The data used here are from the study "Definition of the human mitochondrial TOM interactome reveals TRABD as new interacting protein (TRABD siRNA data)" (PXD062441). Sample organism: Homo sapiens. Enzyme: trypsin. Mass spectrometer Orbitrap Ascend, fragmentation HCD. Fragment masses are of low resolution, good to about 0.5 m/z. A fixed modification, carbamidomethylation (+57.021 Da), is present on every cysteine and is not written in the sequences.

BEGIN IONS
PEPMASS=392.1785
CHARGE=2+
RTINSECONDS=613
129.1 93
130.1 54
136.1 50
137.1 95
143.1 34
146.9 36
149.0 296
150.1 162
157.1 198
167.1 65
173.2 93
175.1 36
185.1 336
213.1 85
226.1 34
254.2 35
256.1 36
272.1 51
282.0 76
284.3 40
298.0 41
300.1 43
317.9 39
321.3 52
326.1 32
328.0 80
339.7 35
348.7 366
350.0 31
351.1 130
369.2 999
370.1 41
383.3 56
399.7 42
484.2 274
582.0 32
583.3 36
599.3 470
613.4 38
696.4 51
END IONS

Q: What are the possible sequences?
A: SPDDPSR[Label:13C(6)15N(4)] - 99%

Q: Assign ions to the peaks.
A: a2 157.1 | y1 or b2 185.1 | y2-H2O 254.2 | b3-H2O 282.0 | b3 300.1 | y6²⁺ 348.7 | y3-H2O 351.1 | y3 369.2 | y3 M+1 370.1 | precursor-H2O²⁺ 383.3 | y4 484.2 | y5 599.3 | y6 696.4

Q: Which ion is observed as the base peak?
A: The peak at m/z 369.2 comes from y3, that is, the last 3 residues (PSR), charge 1+.